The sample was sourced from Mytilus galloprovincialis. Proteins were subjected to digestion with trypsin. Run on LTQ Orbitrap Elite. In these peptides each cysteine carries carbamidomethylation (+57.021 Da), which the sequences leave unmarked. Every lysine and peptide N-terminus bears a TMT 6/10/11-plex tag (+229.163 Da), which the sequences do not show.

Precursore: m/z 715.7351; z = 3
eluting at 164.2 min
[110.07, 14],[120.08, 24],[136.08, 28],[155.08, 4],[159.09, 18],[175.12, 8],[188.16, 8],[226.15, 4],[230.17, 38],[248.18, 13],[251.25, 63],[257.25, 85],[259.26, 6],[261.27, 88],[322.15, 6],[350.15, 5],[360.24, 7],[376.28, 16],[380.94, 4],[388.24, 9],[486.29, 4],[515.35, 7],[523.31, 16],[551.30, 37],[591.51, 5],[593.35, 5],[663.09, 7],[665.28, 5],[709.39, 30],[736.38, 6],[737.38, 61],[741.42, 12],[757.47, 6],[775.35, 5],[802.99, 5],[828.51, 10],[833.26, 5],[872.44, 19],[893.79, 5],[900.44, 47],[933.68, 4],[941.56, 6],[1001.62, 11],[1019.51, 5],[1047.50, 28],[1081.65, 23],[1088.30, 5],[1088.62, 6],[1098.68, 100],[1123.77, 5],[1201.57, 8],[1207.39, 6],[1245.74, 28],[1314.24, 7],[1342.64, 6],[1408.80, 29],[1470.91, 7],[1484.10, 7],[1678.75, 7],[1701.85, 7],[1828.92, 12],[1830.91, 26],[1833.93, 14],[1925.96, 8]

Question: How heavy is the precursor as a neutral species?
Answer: 2144.183 Da, i.e. (m/z − 1.00728) × 3.

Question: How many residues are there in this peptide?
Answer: 14 residues in total.

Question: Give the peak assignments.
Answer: y1 +K at 376.28, y7 at 1001.62, y8 +P at 1098.68, y9 +F at 1245.74, y10 +Y at 1408.80, b2 +GT at 388.24, b3 +Y at 551.30, b4 +W at 737.38, b5 +Y at 900.44, b6 +F at 1047.50, b8 +PG at 1201.57, y2-NH3 at 515.35, y4-NH3 at 757.47, y5-NH3 at 828.51, y8-NH3 at 1081.65, a2 at 360.24, a3 at 523.31, a4 at 709.39, a5 at 872.44, a6 at 1019.51, internal PG at 155.08, imm F at 120.08, imm Y at 136.08, imm W at 159.09, whole tag at 230.17

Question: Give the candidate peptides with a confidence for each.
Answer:
1. GTYWYFPGVAELRK (99%)

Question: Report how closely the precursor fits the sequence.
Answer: The mass error is +0.5 ppm, as the calculated m/z is 715.7348.

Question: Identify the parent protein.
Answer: Dyp-type peroxidase C-terminal domain-containing protein (MGAL_10B038734, A0A8B6GYJ9), residues 370 to 383.

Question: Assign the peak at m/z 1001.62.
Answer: The ion observed at m/z 1001.62 is y7. It represents the last 7 residues (GVAELRK), charge 1+.